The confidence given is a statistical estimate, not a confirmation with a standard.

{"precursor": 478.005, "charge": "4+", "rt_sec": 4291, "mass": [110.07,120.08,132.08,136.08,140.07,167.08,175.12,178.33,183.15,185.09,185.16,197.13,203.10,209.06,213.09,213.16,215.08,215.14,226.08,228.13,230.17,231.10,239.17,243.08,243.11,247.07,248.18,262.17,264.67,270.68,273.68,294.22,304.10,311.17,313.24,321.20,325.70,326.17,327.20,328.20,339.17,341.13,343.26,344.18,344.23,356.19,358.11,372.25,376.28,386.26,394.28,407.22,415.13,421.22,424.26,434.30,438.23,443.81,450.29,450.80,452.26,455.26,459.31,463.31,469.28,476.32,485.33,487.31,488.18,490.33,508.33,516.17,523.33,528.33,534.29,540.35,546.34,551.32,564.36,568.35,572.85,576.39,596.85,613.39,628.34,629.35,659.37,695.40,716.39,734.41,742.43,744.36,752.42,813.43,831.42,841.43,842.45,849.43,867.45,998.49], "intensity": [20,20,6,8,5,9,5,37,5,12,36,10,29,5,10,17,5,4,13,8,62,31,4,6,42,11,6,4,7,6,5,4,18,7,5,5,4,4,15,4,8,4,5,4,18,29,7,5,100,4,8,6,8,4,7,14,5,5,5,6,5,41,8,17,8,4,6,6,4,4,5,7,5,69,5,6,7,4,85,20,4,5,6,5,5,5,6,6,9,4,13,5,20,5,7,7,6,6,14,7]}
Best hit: VINQILTEMDGMSTK[TMT6plex]
Conf.: very high, 99%
Next best: none
PTMs: a TMT 6/10/11-plex tag on K15
Elemental formula: C78[13C]4H142N19[15N]O27S2
Bond coverage: 11 of 14
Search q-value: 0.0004
Source protein: Transitional endoplasmic reticulum ATPase (VCP, P55072)
Residues: 600-614
Measured neutral mass: 1907.991 Da
Matched peaks: {"376.28": "y1", "239.17": "y2++", "564.36": "y3", "695.40": "y4", "752.42": "y5", "867.45": "y6", "998.49": "y7", "213.16": "b2", "327.20": "b3", "455.26": "b4", "568.35": "b5", "459.31": "y2-H2O", "546.34": "y3-H2O", "273.68": "y3-H2O++", "734.41": "y5-H2O", "849.43": "y6-H2O", "438.23": "b4-NH3", "551.32": "b5-NH3", "185.16": "a2", "540.35": "a5", "304.10": "MDG internal", "326.17": "LTE-H2O internal", "344.18": "LTE internal", "356.19": "INQ internal", "469.28": "INQI internal", "230.17": "whole tag"}

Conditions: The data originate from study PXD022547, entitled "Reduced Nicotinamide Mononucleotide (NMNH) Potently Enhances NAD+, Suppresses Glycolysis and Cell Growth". Sample species: Homo sapiens. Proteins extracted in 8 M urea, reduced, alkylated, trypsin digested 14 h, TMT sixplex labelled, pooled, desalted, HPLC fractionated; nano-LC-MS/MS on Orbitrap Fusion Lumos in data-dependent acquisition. The sample: material: cultured cells. Proteolysis was carried out with trypsin. MS/MS on Orbitrap Fusion Lumos, fragmentation by HCD.